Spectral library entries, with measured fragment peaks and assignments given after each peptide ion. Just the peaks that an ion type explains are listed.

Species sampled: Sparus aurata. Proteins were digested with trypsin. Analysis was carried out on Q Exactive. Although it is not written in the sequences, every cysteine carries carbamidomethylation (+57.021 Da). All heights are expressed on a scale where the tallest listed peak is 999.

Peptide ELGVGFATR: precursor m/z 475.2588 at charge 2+
> 72.081 (763) imm V
> 84.045 (111) imm E-18
> 86.097 (361) imm L/I
> 102.055 (131) a1
> 120.081 (68) imm F
> 175.119 (121) y1
> 205.096 (50) GF internal
> 215.138 (704) a2
> 225.123 (294) b2-18
> 243.133 (90) b2
> 259.139 (73) y2-17
> 276.166 (99) y2
> 282.144 (46) b3-18
> 300.154 (92) b3
> 330.177 (74) y3-17
> 347.201 (186) y3
> 381.212 (44) b4-18
> 494.269 (155) y4
> 551.292 (999) y5
> 707.381 (289) y7
Probability correct: 99%

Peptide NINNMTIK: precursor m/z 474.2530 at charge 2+
> 74.060 (40) imm T
> 84.081 (129) imm K-17
> 86.097 (884) imm L/I
> 87.056 (166) a1
> 129.102 (116) y1-18
> 130.086 (128) y1-17
> 147.113 (129) y1
> 200.139 (999) a2
> 211.108 (57) b2-17
> 228.134 (94) b2
> 229.093 (156) NN internal
> 260.196 (74) y2
> 360.134 (87) NNM internal
> 361.244 (121) y3
> 461.182 (56) NNMT internal
> 492.283 (50) y4
> 606.326 (73) y5
> 720.366 (160) y6
Probability correct: 99%

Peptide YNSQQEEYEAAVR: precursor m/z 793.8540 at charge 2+
> 136.076 (999) imm Y
> 216.098 (202) SQ internal
> 278.113 (517) b2
> 293.112 (238) EY internal
> 345.223 (341) y3
> 416.259 (380) y4
> 545.303 (182) y5
> 708.365 (324) y6
> 837.409 (522) y7
> 966.451 (438) y8
> 1077.487 (254) y9-17
> 1094.508 (613) y9
> 1309.602 (440) y11
Probability correct: 99%

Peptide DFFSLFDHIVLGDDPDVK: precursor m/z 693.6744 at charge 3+
> 147.113 (169) y1
> 173.128 (49) SL-28 internal
> 201.123 (50) SL internal
> 213.087 (236) DP internal
> 223.155 (65) HI-28 internal
> 228.171 (63) y2-18
> 235.107 (999) a2
> 246.181 (365) y2
> 251.149 (47) HI internal
> 253.093 (69) DH internal
> 263.102 (211) b2
> 288.082 (45) GDD internal
> 312.154 (62) PDV internal
> 328.113 (81) DDP internal
> 366.176 (41) DHI internal
> 400.160 (75) FDH internal
> 401.165 (92) LGDD internal
> 410.169 (35) b3
> 440.249 (45) y4-18
> 458.260 (561) y4
> 465.244 (42) DHIV internal
> 479.194 (34) b4-18
> 497.207 (32) b4
> 513.246 (83) LFDH internal
> 573.286 (78) y5
> 745.336 (153) y7
> 858.417 (164) y8
> 957.491 (132) y9
> 981.447 (38) a8
> 1009.442 (36) b8
> 1070.572 (58) y10
Probability correct: 99%